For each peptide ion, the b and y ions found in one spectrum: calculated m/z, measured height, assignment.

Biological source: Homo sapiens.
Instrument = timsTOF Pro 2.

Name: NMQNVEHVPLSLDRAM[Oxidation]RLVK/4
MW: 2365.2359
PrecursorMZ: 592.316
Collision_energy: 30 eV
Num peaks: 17
374.149 30 b3
427.185 38 b7^2
476.719 60 b8^2
488.192 31 b4
559.329 62 y9^2
587.261 42 b5
602.845 43 y10^2
659.387 86 y11^2
707.914 100 y12^2
733.439 17 y6
757.448 51 y13^2
825.977 82 y14^2
853.362 25 b7
890.499 52 y15^2
940.033 32 y16^2
952.431 39 b8
997.054 51 y17^2

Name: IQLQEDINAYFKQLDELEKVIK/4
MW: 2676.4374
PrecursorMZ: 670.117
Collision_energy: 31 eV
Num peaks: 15
355.234 39 b3
359.265 63 y3
543.824 54 y9^2
612.335 47 b5
729.487 33 y6
826.967 100 y13^2
858.529 27 y7
862.485 53 y14^2
919.507 76 y15^2
976.049 58 y16^2
1033.562 33 y17^2
1086.641 26 y9
1098.083 48 y18^2
1214.699 47 y10
1342.794 54 y11

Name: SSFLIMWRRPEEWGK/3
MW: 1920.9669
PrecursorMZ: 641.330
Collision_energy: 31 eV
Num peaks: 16
322.140 51 b3
390.214 45 y3
435.224 47 b4
519.256 44 y4
589.319 53 b9^2
622.320 76 y9^2
679.348 57 b6
687.840 74 y10^2
744.382 66 y11^2
745.352 43 y6
766.888 53 b12^2
800.924 79 y12^2
859.927 72 b13^2
874.459 91 y13^2
888.438 100 b14^2
917.975 47 y14^2

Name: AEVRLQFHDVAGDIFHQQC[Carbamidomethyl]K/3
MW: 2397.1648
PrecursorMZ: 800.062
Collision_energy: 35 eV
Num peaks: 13
480.740 94 y7^2
548.780 39 b9^2
563.261 62 y4
598.315 92 b10^2
633.833 92 b11^2
651.817 100 y11^2
700.320 34 y5
844.468 56 b7
847.388 69 y6
849.934 56 b15^2
960.472 51 y7
1132.520 8 y9
1203.557 54 y10